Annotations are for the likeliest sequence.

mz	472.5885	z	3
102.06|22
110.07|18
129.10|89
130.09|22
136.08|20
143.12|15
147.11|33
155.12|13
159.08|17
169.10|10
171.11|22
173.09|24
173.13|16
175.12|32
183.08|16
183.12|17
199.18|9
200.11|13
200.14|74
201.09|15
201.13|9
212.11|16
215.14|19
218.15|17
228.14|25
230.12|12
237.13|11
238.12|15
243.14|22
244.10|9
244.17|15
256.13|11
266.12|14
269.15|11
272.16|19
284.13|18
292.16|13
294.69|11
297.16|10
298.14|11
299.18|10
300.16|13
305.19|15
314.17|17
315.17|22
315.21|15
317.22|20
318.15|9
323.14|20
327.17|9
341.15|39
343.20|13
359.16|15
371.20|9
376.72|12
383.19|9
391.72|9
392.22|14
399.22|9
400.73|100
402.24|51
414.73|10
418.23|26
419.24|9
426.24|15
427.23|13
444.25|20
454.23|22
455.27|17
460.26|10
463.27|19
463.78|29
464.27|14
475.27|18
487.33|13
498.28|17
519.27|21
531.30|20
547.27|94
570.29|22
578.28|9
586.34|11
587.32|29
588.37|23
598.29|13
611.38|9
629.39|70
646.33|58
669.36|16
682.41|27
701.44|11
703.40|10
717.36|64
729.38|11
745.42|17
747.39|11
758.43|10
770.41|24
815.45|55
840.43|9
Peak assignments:
- y1 +K, 147.11
- y2 +A, 218.15
- y3 +S, 305.19
- y4 +P, 402.24
- y6 +N[-17.0265]A, 570.29
- y7 +V, 669.36
- y8 +T, 770.41
- b3 +RFN, 418.23
- b4 +E, 547.27
- b5 +V, 646.33
- b6 +T, 747.39
- y1-H2O, 129.10
- y1-NH3, 130.09
- y2-H2O, 200.14
- y2-NH3, 201.13
- y5-H2O, 455.27
- y5-H2O++, 228.14
- y9-H2O++, 426.24
- b6-H2O, 729.38
- b7-H2O++, 414.73
- a4, 519.27
- internal APS-H2O, 238.12
- internal APS, 256.13
- internal N[-17.0265]AP, 266.12
- internal TVN[-17.0265], 298.14
- internal APSA, 327.17
- imm E, 102.06
Peptide: RFNEVTVN[-17.0265]APSAK
Est. probability: 60%

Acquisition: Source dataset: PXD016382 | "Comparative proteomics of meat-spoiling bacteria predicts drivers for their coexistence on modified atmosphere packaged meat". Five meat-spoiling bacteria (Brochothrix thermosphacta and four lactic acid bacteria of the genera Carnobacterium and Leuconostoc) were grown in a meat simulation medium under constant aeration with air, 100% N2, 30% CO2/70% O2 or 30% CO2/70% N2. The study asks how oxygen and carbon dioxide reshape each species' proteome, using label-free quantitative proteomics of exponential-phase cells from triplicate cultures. Sample conditions: material: bacterial cells; medium: meat simulation medium; time: exponential growth phase. Cleaved with trypsin. Note that the data were acquired on Q Exactive HF-X with HCD fragmentation.